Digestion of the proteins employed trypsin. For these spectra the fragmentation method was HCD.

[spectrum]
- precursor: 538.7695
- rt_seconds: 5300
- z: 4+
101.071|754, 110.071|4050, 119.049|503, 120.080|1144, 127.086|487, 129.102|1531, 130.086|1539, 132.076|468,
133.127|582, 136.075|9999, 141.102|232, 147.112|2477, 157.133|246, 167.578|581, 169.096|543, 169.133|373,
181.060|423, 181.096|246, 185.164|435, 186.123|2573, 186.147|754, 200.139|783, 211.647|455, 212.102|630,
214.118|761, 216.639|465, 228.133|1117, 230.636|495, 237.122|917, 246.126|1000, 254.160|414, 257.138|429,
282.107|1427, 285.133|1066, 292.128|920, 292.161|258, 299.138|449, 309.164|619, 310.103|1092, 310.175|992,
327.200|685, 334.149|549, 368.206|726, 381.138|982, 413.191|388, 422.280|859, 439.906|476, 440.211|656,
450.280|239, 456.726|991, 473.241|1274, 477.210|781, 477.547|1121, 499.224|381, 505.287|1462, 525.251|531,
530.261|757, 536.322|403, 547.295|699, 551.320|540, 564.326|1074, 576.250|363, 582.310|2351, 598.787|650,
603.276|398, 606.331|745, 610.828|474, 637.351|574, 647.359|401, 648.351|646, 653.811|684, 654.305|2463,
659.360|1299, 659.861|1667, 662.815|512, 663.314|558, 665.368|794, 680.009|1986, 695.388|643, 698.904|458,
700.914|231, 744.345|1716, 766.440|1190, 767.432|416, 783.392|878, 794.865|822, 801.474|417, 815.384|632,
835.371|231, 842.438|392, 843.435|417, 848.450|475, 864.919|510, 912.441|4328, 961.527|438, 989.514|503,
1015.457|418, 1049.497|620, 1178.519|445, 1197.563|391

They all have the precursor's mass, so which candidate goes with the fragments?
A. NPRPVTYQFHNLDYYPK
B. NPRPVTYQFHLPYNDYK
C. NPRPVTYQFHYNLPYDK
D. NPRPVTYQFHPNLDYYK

D, sequence NPRPVTYQFHPNLDYYK.

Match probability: 99%
Assigned peaks: 147.112 is y1, 310.175 is y2, 473.241 is y3, 237.122 is y3++, 815.384 is y6, 912.441 is y7, 456.726 is y7++, 1049.497 is y8, 525.251 is y8++, 598.787 is y9++, 662.815 is y10++, 744.345 is y11++, 794.865 is y12++, 680.009 is y16+++, 212.102 is b2, 368.206 is b3, 564.326 is b5, 665.368 is b6, 129.102 is y1-H2O, 130.086 is y1-NH3, 292.161 is y2-H2O, 653.811 is y10-H2O++, 654.305 is y10-NH3++, 547.295 is b5-NH3, 647.359 is b6-H2O, 648.351 is b6-NH3, 200.139 is internal NL-CO, 228.133 is internal NL, 254.160 is internal PR, 257.138 is internal FH-CO, 285.133 is internal FH, 292.128 is internal YQ, 413.191 is internal QFH, 440.211 is internal PNLD, 450.280 is internal PRPV, 576.250 is internal YQFH, 603.276 is internal PNLDY, 101.071 is imm(Q), 110.071 is imm(H), 120.080 is imm(F), 136.075 is imm(Y), 663.314 is y10++ 13C